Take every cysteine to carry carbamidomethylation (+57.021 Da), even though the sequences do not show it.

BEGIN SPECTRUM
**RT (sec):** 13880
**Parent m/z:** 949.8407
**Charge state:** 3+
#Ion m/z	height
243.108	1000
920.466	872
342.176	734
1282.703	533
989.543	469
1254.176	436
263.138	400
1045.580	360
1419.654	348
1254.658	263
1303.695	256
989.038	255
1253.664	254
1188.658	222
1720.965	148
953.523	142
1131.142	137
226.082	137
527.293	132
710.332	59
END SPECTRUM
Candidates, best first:
- NQVMDGLLAANPIEVPKALLENEVNR (0.90)
Elemental formula: C123H207N35O40S | Share of listed intensity explained: 62% | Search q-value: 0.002 | Source protein: Trigger factor (tig, Q88KJ1) | Position in protein: 288-313 | Observed mass: 2846.500 Da | Residues whose order the peaks leave open: N1-Q2, M4-L7, A10-N11, P12-V15, P16-R26
Peak labels: 1282.703 is y11 | 1720.965 is y15 | 953.523 is y17^2 | 989.038 is y18^2 | 1045.580 is y19^2 | 1253.664 is y23^2 | 243.108 is b2 | 342.176 is b3 | 226.082 is b2-NH3 | 989.543 is y18^2 iso1 | 1254.176 is y23^2 iso1

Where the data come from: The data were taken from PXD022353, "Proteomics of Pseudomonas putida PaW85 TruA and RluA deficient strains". The analysed material came from Pseudomonas putida KT2440. Conditions of this sample: strain: PaW85 (KT2440 isogenic); material: whole cells; genotype: truA deletion; medium: M9 glucose + casamino acids; time: mid-log phase. Peptides were generated by digestion with trypsin. The peptides were measured on LTQ Orbitrap XL.